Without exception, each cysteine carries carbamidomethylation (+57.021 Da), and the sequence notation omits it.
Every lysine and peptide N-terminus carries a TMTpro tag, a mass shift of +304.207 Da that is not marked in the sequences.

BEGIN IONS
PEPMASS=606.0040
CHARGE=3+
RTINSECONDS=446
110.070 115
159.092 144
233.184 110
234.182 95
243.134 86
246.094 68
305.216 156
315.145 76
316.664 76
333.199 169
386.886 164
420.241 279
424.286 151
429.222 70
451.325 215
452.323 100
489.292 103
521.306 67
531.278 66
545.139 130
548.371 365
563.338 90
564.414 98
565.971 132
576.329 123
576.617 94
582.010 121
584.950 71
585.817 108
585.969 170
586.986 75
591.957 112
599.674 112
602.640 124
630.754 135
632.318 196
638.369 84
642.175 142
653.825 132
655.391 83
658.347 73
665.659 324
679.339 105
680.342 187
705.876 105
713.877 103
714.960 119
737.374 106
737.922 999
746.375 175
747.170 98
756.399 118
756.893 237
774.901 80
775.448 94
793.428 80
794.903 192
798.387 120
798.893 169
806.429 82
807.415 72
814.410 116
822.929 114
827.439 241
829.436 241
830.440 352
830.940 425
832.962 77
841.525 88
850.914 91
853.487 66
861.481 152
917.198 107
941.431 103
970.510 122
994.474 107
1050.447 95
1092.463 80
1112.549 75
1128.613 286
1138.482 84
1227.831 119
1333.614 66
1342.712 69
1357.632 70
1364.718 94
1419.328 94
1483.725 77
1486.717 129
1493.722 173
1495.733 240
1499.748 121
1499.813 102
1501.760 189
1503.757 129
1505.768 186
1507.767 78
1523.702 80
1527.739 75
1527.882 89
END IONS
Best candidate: FWCWQRPK (highly likely)
Modifications: only the fixed ones
Chemical formula: C74[13C]14H128N18[15N]4O17S
Mass error: +0.1 ppm
Explained intensity: 10%
Bond coverage: 6 of 7
Organism: Homo sapiens
Residues the ladder does not order: W4-Q5
Annotated peaks: 451.325 [y1], 548.371 [y2], 1364.718 [y7], 638.369 [b2], 798.387 [b3], 1112.549 [b5], 424.286 [a1], 159.092 [imm(W)], 305.216 [cleaved tag]

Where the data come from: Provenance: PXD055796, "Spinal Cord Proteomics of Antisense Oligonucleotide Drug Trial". Species sampled: Homo sapiens. Proteins were subjected to digestion with trypsin. The peptide ions were fragmented by HCD; the mass spectrometer was Orbitrap Astral.